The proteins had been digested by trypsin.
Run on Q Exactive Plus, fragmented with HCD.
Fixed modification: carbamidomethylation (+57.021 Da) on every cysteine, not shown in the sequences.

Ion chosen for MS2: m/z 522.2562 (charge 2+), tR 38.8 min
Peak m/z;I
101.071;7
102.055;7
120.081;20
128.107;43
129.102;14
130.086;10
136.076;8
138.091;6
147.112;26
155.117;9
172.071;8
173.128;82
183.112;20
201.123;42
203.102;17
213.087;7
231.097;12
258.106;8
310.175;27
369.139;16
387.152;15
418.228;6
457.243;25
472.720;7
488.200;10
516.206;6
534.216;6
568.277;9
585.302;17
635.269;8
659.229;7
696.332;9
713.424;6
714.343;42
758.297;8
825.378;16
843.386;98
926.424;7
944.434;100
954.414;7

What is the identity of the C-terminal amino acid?
K (lysine).

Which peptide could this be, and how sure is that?
VTEEQFYK, almost certain, 99%

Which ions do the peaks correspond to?
101.071 immonium Q, 102.055 immonium E, 120.081 immonium F, 129.102 y1-H2O, 130.086 y1-NH3, 136.076 immonium Y, 147.112 y1, 173.128 a2, 183.112 b2-H2O, 201.123 b2, 203.102 int TE-CO, 213.087 int TE-H2O, 231.097 int TE, 258.106 int EQ, 310.175 y2, 369.139 int EEQ-H2O, 387.152 int EEQ, 457.243 y3, 472.720 y7^2, 488.200 int TEEQ, 534.216 int EEQF, 568.277 y4-NH3, 585.302 y4, 696.332 y5-H2O, 714.343 y5, 825.378 y6-H2O, 843.386 y6, 926.424 y7-H2O, 944.434 y7

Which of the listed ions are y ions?
y1, y2, y3, y4, y5, y6 and y7.

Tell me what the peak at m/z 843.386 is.
The peak at m/z 843.386 is assigned to y6, which represents the last 6 residues (EEQFYK), charge 1+.

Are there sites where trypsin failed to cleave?
No.

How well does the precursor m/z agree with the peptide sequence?
By calculation the m/z is 522.2558, which means an error of +0.7 ppm.